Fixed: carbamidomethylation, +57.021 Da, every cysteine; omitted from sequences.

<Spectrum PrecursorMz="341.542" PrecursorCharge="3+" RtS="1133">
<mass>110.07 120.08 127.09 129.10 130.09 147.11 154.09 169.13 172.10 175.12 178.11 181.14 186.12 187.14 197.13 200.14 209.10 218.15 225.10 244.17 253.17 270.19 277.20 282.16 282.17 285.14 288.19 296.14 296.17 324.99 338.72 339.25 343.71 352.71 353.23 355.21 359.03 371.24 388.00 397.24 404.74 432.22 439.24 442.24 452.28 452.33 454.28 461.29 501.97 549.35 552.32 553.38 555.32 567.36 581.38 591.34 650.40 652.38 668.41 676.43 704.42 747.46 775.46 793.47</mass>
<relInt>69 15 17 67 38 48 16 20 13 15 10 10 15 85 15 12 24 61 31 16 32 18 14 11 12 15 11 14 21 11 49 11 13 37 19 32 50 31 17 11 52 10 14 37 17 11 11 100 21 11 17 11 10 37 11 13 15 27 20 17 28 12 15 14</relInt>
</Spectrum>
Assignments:
ion	m/z
y1+	147.11
y2+	218.15
y3+	355.21
y3++	178.11
y4+	442.24
y5+	555.32
y6+	652.38
y7++	404.74
y8++	461.29
b3+	371.24
b3++	186.12
b5+	581.38
b6+	668.41
y1-H2O+	129.10
y1-NH3+	130.09
y2-H2O+	200.14
y8-H2O++	452.28
b2-H2O+	197.13
b3-H2O+	353.23
b6-H2O+	650.40
a2+	187.14
a5+	553.38
int(HA)	209.10
int(SH)	225.10
int(LR)	270.19
int(SHA)	296.14
int(RPLS)	454.28
immonium H	110.07
Sequences that fit:
  TLRPLSHAK: 99%
Modifications: none
Theoretical neutral mass: 1021.6033 Da
Explained intensity: 58%
Bond coverage: 8 of 8
Protein's organism: Homo sapiens

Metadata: The biological material was derived from Homo sapiens. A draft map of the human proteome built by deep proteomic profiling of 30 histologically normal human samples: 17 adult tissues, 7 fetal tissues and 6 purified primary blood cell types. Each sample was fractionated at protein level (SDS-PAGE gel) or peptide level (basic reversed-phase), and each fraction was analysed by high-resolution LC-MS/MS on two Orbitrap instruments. The sample: clinical group: histologically normal; time: adult; material: frontal cortex; extract: basic reversed-phase peptide fractionation; method: basic reversed-phase fractionation, LTQ Orbitrap Elite; fraction: 04. Proteins were cut into peptides with trypsin. Fragmentation technique: HCD.